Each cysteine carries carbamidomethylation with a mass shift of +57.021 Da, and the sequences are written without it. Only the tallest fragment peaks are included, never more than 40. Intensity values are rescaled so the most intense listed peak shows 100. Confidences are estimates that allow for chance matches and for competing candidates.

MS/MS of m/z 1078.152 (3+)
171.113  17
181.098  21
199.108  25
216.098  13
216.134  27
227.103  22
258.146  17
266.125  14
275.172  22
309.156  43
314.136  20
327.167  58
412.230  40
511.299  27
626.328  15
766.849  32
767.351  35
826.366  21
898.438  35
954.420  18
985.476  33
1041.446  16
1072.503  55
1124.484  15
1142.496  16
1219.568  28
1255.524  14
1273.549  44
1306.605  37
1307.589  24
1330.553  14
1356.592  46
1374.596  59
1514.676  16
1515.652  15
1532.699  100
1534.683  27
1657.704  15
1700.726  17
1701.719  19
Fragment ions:
ion	m/z
y2	275.172
y3	412.230
y4	511.299
y5	626.328
y8	898.438
y9	985.476
y10	1072.503
y11	1219.568
y12	1306.605
y14	1532.699
y14^2	766.849
b2	216.098
b8	826.366
b9	954.420
b10	1041.446
b11	1142.496
b12	1273.549
b13	1374.596
b21^2	1124.484
y2-17	258.146
y14-18	1514.676
y14-17	1515.652
b12-18	1255.524
b13-18	1356.592
b29-18^2	1534.683
internal TP-28	171.113
internal TP-18	181.098
internal TP	199.108
internal PE	227.103
internal HQ	266.125
internal PTQ-18	309.156
internal PES	314.136
internal PTQ	327.167
y14^2 isotope	767.351
Peptide call: TNSDSALHQSTMTPTQPESFSSGSQDVHQK 0.99
Mods: none; Elemental formula: C132H206N40O53S; Calculated monoisotopic mass: 3231.4375 Da; Bond coverage: 17 of 29; Protein: CREB-regulated transcription coactivator 1 (CRTC1, Q6UUV9); Taxon: Homo sapiens; Neutral mass: 3231.434 Da; Order taken from the database: T1-N2, S3-H8, P14-Q16, P17-E18, G23-Q25, Q29-K30

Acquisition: Sample organism: Homo sapiens. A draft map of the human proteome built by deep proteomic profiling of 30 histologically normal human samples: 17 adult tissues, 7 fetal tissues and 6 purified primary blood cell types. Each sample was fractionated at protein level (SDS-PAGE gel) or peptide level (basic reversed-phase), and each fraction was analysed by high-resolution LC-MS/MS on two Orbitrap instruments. Conditions of this sample: clinical group: histologically normal; time: adult; material: testis; extract: basic reversed-phase peptide fractionation; method: basic reversed-phase fractionation, LTQ Orbitrap Elite; fraction: 24. Protein cleavage by trypsin. Fragmentation | HCD.